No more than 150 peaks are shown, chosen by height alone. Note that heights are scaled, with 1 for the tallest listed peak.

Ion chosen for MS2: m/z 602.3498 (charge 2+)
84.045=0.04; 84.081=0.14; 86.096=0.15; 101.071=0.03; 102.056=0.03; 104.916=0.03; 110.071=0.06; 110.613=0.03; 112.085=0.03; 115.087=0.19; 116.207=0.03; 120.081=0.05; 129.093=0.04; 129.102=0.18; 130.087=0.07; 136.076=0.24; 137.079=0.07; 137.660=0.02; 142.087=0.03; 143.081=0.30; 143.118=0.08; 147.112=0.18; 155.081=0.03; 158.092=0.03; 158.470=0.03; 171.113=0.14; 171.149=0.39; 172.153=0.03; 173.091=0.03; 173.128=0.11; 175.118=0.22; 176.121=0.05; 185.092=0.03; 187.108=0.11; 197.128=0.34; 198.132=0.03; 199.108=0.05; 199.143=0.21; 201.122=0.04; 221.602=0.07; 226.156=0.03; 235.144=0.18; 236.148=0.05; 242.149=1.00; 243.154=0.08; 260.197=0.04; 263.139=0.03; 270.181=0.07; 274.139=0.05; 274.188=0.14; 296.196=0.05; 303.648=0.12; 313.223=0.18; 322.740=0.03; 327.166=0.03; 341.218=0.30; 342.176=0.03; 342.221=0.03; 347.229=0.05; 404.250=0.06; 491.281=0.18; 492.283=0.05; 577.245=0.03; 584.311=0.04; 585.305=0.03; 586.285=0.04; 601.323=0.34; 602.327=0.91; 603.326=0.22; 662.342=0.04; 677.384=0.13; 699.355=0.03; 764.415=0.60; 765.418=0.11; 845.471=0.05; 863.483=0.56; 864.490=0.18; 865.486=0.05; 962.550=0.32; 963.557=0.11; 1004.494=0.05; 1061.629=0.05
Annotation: 242.149: b3; 764.415: y7; 863.483: y8; 171.149: internal VV-CO; 962.550: y9; 341.218: b4; 143.081: b2; 199.143: internal VV; 115.087: a2; 864.490: y8 M+1; 129.102: y1-H2O; 147.112: y1; 313.223: a4; 491.281: y5; 86.096: L/I immonium; 84.081: K-NH3 immonium; 171.113: internal AV; 677.384: y6; 765.418: y7 M+1; 963.557: y9 M+1; 187.108: internal VS; 173.128: internal SL-CO; 143.118: internal AV-CO; 243.154: b3 M+1; 270.181: internal AVV; 130.087: y1-NH3; 404.250: y4; 274.139: internal SK(cm); 492.283: y5 M+1; 1061.629: y10; 845.471: y8-H2O; 347.229: y3; 260.197: y2; 201.122: internal SL; 342.221: b4 M+1; 172.153: internal VV-CO M+1
Ranked matches:
  AAVVVSK(cm)SGSLK (0.75)
Precursor neutral mass: 1202.685 Da

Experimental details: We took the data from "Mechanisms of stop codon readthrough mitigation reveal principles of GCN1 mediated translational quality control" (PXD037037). The study's record names Caenorhabditis elegans and Homo sapiens. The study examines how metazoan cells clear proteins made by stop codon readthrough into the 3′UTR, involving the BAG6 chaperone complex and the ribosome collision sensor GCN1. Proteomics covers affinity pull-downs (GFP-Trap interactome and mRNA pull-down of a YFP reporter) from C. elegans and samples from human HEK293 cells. Digestion protease: trypsin. Instrument: Q Exactive HF, HCD.